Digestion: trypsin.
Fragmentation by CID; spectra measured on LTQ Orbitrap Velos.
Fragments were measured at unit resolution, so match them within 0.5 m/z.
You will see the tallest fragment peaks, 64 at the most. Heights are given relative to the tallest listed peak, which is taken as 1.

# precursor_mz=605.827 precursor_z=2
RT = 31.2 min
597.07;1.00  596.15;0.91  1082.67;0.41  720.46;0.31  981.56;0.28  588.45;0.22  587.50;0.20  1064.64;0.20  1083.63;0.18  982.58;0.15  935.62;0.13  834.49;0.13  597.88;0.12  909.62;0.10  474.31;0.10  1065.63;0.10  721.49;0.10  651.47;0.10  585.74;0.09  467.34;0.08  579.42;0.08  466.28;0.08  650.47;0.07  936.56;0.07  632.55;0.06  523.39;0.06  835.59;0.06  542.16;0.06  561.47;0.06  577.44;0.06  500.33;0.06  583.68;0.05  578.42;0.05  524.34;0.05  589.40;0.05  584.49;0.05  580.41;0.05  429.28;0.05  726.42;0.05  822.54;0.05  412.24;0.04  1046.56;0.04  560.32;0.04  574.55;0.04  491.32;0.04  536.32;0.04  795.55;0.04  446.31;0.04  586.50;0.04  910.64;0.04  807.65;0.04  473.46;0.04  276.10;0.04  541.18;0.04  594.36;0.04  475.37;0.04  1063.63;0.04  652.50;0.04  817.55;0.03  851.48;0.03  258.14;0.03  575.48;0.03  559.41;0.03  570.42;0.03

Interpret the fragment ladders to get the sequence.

Given a precursor m/z of 605.827 and a charge of 2+, the neutral mass equals 1209.639 Da.

y ladder, read from the C-terminal end, beginning with water plus a proton (19.018):
y2 276.10: +257.08 = maybe A + W, or E + K/Q, or R + T; order not shown
y4 536.32: +260.22 = maybe E + M, or F + L/I, or L/I + M(+15.99), or P + Y; order not shown
y6 720.46: +184.14 = maybe A + L/I, or P + S; order not shown
y7 834.49: +114.03 = N
y8 981.56: +147.07 = F
y9 1082.67: +101.11 = T
Spacing between the final y ion and MH+: 127.98 = K/Q

b series read N-terminus first; origin at a proton (1.007):
b 491.32: +490.31 = unidentified residues
b 588.45: +97.13 = P
b 822.54: +234.09 = maybe A + Y, or F + S, or H + P, or M(+15.99) + S; order not shown
b 935.62: +113.08 = L/I
b 1064.64: +129.02 = E
From the last b ion up to MH+ less water: 128.00 = K/Q

Joining the ladders at b 588.45 and y 536.32: 86.88 = S
Joining the ladders at b 822.54 and y 536.32: 147.21 = F

The assignment is KTFNPSFIEK, and calculation gives its mass as 1209.639 Da. The mass differences alone cannot distinguish L from I or K from Q.

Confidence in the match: confident, 99%
Ion assignments: 258.14 y2-H2O, 276.10 y2, 473.46 b4-H2O, 474.31 b4-NH3, 475.37 b4-NH3 isotope, 491.32 b4, 536.32 y4, 570.42 b5-H2O, 588.45 b5, 589.40 b5 isotope, 597.07 parent-H2O++, 720.46 y6, 721.49 y6 isotope, 817.55 y7-NH3, 822.54 b7, 834.49 y7, 835.59 y7 isotope, 935.62 b8, 936.56 b8 isotope, 981.56 y8, 982.58 y8 isotope, 1046.56 b9-H2O, 1064.64 b9, 1082.67 y9, 1083.63 y9 isotope